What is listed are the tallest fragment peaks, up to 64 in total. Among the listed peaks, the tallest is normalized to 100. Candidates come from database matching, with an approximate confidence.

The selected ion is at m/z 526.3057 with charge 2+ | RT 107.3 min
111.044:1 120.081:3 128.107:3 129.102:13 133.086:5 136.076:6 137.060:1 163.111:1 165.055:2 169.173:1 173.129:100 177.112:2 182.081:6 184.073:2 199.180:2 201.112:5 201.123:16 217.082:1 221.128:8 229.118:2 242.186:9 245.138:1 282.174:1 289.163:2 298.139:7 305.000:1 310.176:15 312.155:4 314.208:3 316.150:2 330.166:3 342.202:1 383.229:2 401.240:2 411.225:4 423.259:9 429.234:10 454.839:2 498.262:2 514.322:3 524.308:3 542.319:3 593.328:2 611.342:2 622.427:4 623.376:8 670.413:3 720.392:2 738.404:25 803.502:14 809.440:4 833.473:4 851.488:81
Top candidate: SILDTVIKY [0.50] / SILDTVLKY [0.50]
Leucine and isoleucine cannot be told apart here.
Precursor neutral mass: 1050.597 Da
Fragment assignments (top candidate): 182.08 y1 +Y | 310.18 y2 +K | 423.26 y3 +I | 623.38 y5 +TV | 738.40 y6 +D | 851.49 y7 +L | 201.12 b2 +SI | 314.21 b3 +L | 429.23 b4 +D | 720.39 y6-H2O | 833.47 y7-H2O | 411.23 b4-H2O | 611.34 b6-H2O | 173.13 a2 | 401.24 a4 | 217.08 internal DT | 229.12 internal LD | 242.19 internal IK | 298.14 internal DTV-H2O | 312.16 internal LDT-H2O | 316.15 internal DTV | 330.17 internal LDT | 342.20 internal ILD | 136.08 Y immonium

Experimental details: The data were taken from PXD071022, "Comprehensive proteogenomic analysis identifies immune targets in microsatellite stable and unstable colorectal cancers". Origin (species): Homo sapiens. The sample: material: primary tumor tissue (colon); clinical group: mucinous adenocarcinoma; extract: HLA class I peptides (W6/32 immunoprecipitation). These peptides were analyzed without prior protease digestion. Data acquired on Orbitrap Ascend.